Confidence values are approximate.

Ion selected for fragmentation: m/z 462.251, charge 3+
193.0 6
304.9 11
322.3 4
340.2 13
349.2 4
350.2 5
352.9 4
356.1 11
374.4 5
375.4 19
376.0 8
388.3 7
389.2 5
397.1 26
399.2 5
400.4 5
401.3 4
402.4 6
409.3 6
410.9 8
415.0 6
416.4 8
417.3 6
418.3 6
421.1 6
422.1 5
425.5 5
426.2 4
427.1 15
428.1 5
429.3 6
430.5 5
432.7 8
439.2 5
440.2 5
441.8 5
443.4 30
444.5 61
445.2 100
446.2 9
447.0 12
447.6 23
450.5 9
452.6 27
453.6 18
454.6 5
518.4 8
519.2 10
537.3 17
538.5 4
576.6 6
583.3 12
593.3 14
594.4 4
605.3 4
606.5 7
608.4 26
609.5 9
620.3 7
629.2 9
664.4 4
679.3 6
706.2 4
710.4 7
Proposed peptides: {"(cam)-YEKDIAAYRAK": "80%"}
Measured neutral mass: 1383.731 Da
Fragment ions:
mz,ion
374.4,y3
537.3,y4
608.4,y5
304.9,y5²⁺
679.3,y6
340.2,y6²⁺
397.1,y7²⁺
518.4,y9²⁺
583.3,y10²⁺
350.2,b2
593.3,b4
445.2,y8-H2O²⁺
538.5,y4 13C
594.4,b4 13C
609.5,y5 13C

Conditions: Source organism: Mus musculus. Recorded for this sample: run type: fraction series; material: bone marrow-derived macrophage conditioned medium; medium: serum-free medium; time: 24 hours culture; extract: SDS-PAGE gel slices, in-gel trypsin digest. Peptides were produced with trypsin as the protease. The measurements were made on LTQ Orbitrap. Fragment masses are of low resolution, good to about 0.5 m/z.